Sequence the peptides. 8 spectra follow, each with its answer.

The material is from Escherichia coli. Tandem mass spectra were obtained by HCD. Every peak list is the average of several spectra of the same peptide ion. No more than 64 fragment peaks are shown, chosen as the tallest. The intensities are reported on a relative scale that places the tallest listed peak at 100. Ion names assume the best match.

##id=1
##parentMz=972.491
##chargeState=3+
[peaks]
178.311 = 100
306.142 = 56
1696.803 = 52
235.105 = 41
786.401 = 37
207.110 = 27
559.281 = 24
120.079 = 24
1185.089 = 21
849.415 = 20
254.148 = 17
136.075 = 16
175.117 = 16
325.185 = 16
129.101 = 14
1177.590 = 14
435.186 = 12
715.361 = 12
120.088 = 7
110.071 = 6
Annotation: 175.117: y1 +R; 715.361: y6; 786.401: y7 +A; 1696.803: y15; 235.105: b2 +SF; 306.142: b3 +A; 207.110: a2; 254.148: int(PGV); 325.185: int(PGVA); 559.281: int(PGVAAY); 110.071: imm. H; 120.079: imm. F; 136.075: imm. Y
Best match: SFAIEPGVAAYIPVAHDYLDAPDQISR
Confidence: fairly confident
PTMs: none
Molecular formula: C133H199N33O41
Monoisotopic mass: 2914.4501 Da
Intensity explained: 65%

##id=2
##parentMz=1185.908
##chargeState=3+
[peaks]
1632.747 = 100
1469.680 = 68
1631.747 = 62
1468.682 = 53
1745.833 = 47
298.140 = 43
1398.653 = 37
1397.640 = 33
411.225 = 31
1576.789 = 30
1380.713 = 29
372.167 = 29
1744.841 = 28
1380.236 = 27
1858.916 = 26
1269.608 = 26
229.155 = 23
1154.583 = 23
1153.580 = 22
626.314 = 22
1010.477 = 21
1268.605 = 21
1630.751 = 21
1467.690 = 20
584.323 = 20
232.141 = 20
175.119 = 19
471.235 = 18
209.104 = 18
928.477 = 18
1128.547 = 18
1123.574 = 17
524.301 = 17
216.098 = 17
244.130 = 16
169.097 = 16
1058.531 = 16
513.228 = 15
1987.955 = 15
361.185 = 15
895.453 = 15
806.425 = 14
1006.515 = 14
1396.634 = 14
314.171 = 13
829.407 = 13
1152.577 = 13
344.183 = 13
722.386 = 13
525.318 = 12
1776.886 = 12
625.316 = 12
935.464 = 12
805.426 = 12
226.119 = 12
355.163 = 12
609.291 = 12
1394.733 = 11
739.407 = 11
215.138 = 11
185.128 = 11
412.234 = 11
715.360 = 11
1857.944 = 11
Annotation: 175.119: y1 +R; 232.141: y2 +G; 361.185: y3 +E; 805.426: y7; 1152.577: y10 +FAE; 1396.634: y12 +ED; 1467.690: y13 +A; 1630.751: y14 +Y
Best match: RETMAAELQRTN(+0.98)PAELLYAEDFAEMSLIEGR
Confidence: fairly confident
PTMs: deamidation on N12
Molecular formula: C152H243N41O53S2
Monoisotopic mass: 3554.7021 Da
Intensity explained: 9%

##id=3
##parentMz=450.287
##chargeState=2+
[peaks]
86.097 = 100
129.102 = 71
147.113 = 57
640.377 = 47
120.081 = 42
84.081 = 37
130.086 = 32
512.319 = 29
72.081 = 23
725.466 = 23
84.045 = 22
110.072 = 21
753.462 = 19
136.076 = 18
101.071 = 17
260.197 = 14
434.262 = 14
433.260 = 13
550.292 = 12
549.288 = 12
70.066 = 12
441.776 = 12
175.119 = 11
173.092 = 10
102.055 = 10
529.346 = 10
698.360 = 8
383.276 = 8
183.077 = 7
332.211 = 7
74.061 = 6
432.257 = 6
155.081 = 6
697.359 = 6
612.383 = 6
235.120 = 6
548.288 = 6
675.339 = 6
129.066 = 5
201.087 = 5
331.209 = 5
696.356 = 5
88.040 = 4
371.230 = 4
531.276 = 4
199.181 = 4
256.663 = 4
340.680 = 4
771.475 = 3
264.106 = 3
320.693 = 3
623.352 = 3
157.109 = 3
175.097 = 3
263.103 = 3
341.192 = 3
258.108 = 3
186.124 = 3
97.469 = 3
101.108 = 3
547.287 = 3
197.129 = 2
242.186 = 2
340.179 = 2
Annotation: 147.113: y1 +K; 260.197: y2 +L; 383.276: b3 +RIL; 512.319: b4 +E; 256.663: b4^2+; 640.377: b5 +Q; 320.693: b5^2+; 753.462: b6 +L; 129.102: y1-H2O; 130.086: y1-NH3; 242.186: y2-H2O; 371.230: y3-NH3; 623.352: b5-NH3; 612.383: a5; 725.466: a6; 441.776: p-NH3^2+; 258.108: int(EQ); 84.045: imm. E-H2O; 84.081: imm. K-NH3; 86.097: imm. L/I; 101.071: imm. Q; 101.108: imm. K; 102.055: imm. E
Best match: RILEQLK
Confidence: fairly confident
PTMs: none
Molecular formula: C40H74N12O11
Monoisotopic mass: 898.5600 Da
Intensity explained: 61%

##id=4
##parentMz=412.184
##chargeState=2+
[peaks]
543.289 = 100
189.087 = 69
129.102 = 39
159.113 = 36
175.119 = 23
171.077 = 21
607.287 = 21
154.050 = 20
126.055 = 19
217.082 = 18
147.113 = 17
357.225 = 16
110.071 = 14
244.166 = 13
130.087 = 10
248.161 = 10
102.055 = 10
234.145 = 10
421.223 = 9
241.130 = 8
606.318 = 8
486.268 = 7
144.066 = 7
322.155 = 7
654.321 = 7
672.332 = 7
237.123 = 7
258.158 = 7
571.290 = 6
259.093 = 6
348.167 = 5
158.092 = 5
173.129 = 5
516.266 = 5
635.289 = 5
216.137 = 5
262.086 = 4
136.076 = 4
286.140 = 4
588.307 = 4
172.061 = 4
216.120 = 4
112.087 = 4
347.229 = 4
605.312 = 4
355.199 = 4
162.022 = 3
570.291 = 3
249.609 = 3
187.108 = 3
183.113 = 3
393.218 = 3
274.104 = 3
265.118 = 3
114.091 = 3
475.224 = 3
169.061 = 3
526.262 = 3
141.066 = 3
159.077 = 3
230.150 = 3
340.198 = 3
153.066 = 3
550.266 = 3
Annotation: 175.119: y1 +R; 322.155: y2 +M(+15.99); 421.223: y3 +V; 550.266: y4 +E; 607.287: y5 +G; 217.082: b2 +SE; 274.104: b3 +G; 158.092: y1-NH3; 258.158: y2-CH4SO; 357.225: y3-CH4SO; 486.268: y4-CH4SO; 543.289: y5-CH4SO; 672.332: y6-CH4SO; 189.087: a2; 286.140: int(GEV); 102.055: imm. E; 112.087: imm. R-NH3
Best match: SEGEVM(+15.99)R
Confidence: confident
PTMs: oxidation on M6
Molecular formula: C31H54N10O14S
Monoisotopic mass: 822.3542 Da
Intensity explained: 46%

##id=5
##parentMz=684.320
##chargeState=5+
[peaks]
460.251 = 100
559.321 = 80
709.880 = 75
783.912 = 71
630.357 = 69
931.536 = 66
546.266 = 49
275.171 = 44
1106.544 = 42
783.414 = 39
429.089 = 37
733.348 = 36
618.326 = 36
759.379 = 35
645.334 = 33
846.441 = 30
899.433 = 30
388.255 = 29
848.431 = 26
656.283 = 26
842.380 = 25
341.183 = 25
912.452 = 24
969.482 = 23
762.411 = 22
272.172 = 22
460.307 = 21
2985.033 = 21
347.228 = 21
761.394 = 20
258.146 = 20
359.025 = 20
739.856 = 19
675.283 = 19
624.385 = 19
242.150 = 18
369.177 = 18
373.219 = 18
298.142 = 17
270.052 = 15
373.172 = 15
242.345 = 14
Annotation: 272.172: y2 +PR; 373.219: y3 +T; 460.251: y4 +S; 559.321: y5 +V; 630.357: y6 +A; 761.394: y7 +M; 848.431: y8 +S; 546.266: b4; 645.334: b5 +V; 759.379: b6 +N; 899.433: b8-H2O; 258.146: int(AVS); 373.172: int(SIDG)
Best match: RYPEVNASIDGDDVVYHN(+0.98)YFDVSMAVSTPR
Confidence: fairly confident
PTMs: deamidation on N18
Molecular formula: C150H221N39O51S
Monoisotopic mass: 3416.5619 Da
Intensity explained: 37%

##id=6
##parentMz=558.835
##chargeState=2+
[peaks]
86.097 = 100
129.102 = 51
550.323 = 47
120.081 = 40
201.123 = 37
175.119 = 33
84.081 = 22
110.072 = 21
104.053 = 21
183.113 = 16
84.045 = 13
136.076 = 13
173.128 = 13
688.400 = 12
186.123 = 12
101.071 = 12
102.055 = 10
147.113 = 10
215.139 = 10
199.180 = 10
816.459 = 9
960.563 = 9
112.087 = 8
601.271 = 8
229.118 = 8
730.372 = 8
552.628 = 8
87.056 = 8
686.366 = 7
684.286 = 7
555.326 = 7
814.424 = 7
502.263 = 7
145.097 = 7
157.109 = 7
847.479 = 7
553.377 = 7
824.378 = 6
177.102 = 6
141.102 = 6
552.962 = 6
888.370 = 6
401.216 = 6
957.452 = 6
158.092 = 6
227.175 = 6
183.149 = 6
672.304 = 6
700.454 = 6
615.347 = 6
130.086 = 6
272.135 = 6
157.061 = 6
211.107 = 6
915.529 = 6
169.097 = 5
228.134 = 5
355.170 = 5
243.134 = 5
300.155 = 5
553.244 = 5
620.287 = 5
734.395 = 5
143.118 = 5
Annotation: 175.119: y1 +R; 734.395: y6; 847.479: y7 +L; 960.563: y8 +L; 553.377: b5; 700.454: b6 +F; 157.109: y1-H2O; 158.092: y1-NH3; 272.135: y2-NH3; 550.323: p-NH3^2+; 84.045: imm. Q-NH3; 86.097: imm. L/I; 87.056: imm. N; 101.071: imm. Q; 112.087: imm. R-NH3; 120.081: imm. F
Best match: RLLGLFQNR
Confidence: confident
PTMs: none
Molecular formula: C50H85N17O12
Monoisotopic mass: 1115.6564 Da
Intensity explained: 40%

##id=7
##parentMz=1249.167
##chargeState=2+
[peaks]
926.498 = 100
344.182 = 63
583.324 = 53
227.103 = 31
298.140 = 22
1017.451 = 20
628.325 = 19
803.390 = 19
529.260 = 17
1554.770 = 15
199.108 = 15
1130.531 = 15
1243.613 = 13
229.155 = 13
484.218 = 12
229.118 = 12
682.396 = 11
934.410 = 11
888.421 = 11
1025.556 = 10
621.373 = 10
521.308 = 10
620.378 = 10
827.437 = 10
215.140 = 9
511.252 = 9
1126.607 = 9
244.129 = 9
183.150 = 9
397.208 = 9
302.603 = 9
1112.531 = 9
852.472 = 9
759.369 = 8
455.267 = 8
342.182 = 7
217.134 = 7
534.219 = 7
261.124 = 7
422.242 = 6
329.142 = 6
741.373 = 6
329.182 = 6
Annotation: 803.390: y7; 1126.607: y10 +PIL; 329.182: b3 +SLQ; 529.260: b5 +EA; 628.325: b6 +V; 759.369: b7 +M; 888.421: b8 +E; 1017.451: b9 +E; 1130.531: b10 +I; 1243.613: b11 +I; 926.498: y16-H2O^2+; 511.252: b5-H2O; 1112.531: b10-H2O; 298.140: int(PAE); 329.142: int(QEA); 484.218: int(PAEW)
Best match: SLQEAVMEEIIKPILPAEWLTS
Confidence: fairly confident
PTMs: none
Molecular formula: C114H185N25O35S
Monoisotopic mass: 2496.3186 Da
Intensity explained: 44%

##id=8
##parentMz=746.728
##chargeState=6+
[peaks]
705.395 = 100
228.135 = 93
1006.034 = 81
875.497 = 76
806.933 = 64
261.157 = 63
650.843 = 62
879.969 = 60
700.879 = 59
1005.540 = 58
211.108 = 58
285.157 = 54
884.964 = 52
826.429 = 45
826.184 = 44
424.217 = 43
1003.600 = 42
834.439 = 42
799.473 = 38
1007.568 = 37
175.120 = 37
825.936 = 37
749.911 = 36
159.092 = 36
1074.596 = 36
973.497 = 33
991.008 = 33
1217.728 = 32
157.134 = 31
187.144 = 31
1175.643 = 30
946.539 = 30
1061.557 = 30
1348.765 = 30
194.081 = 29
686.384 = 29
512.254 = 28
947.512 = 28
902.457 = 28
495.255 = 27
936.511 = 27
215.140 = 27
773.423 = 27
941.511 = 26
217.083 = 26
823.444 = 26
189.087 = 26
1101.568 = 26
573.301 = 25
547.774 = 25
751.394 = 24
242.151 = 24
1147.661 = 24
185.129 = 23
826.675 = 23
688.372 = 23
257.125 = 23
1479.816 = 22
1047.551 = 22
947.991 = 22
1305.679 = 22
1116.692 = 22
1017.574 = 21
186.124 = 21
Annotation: 175.120: y1 +R; 650.843: y12^2+; 749.911: y14^2+ +VV; 806.933: y15^2+ +N; 991.008: y19^2+; 1047.551: y20^2+ +L; 217.083: b2 +SE; 573.301: b5 +SLR; 686.384: b6 +I; 799.473: b7 +I; 946.539: b8 +F; 1017.574: b9 +A; 1074.596: b10 +G; 1175.643: b11 +T; 189.087: a2; 1147.661: a11
Best match: SESLRIIFAGTPDFAARHLDALLSSGHNVVGVFTQPDRPAGR
Confidence: fairly confident
PTMs: none
Molecular formula: C198H312N60O59
Monoisotopic mass: 4474.3258 Da
Intensity explained: 23%